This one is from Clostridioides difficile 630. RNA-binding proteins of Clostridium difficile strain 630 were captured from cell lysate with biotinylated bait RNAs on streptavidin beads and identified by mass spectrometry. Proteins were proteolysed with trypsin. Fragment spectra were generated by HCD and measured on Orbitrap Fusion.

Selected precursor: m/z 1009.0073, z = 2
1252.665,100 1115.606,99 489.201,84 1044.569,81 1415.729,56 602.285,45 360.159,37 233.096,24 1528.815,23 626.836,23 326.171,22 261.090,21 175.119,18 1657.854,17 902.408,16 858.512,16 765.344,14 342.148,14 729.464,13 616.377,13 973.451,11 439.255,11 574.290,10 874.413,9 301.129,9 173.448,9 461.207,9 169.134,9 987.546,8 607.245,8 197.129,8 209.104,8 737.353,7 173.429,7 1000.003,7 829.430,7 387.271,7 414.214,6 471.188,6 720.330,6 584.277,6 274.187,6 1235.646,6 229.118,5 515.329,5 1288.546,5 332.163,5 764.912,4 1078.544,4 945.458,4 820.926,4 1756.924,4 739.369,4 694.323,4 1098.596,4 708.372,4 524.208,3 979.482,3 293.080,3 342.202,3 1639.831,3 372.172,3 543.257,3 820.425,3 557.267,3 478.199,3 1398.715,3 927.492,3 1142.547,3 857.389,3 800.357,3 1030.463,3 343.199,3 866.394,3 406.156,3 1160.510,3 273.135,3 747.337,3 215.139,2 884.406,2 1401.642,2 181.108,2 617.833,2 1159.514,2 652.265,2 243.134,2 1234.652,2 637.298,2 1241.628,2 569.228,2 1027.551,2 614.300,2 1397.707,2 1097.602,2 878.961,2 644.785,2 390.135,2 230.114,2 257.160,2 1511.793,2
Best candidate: M(diox)PVELYHAGEEITQLVR - high, 90%
Mods: dioxidation on M1 | Calculated monoisotopic mass: 2015.9986 Da | Precursor error: +0.7 ppm | Bond coverage: 16 of 16 | Taxon: Clostridioides difficile
Marked peaks: 169.134 (int(PV-CO)), 175.119 (y1), 181.108 (int(HA-CO)), 197.129 (int(PV)), 209.104 (int(HA)), 215.139 (int(IT)), 229.118 (int(VE)), 230.114 (int(TQ)), 233.096 (a2), 243.134 (int(EL)), 257.160 (y2-NH3), 261.090 (b2), 273.135 (int(YH-CO)), 274.187 (y2), 301.129 (int(YH)), 326.171 (int(PVE)), 332.163 (a3), 342.148 (b3-H2O), 342.202 (int(VEL)), 343.199 (int(ITQ)), 360.159 (b3), 387.271 (y3), 414.214 (int(LYH)), 439.255 (int(PVEL)), 461.207 (a4), 471.188 (b4-H2O), 489.201 (b4), 515.329 (y4), 543.257 (int(ELYH)), 574.290 (a5), 584.277 (b5-H2O), 602.285 (b5), 616.377 (y5), 617.833 (y11-H2O^2), 626.836 (y11^2), 644.785 (b11^2), 708.372 (y12^2), 729.464 (y6), 737.353 (a6), 747.337 (b6-H2O), 764.912 (y13^2), 765.344 (b6), 820.425 (y14-H2O^2), 820.926 (y14-H2O^2 13C), 829.430 (y14^2), 858.512 (y7), 874.413 (a7), 878.961 (y15^2), 902.408 (b7), 927.492 (y16^2), 973.451 (b8), 987.546 (y8), 1000.003 (precursor-H2O^2), 1027.551 (y9-NH3), 1030.463 (b9), 1044.569 (y9), 1097.602 (y10-H2O), 1115.606 (y10), 1159.514 (b10), 1160.510 (b10 13C), 1234.652 (y11-H2O), 1235.646 (y11-NH3), 1252.665 (y11), 1288.546 (b11), 1397.707 (y12-H2O), 1398.715 (y12-H2O 13C), 1401.642 (b12), 1415.729 (y12), 1511.793 (y13-NH3), 1528.815 (y13), 1639.831 (y14-H2O), 1657.854 (y14), 1756.924 (y15)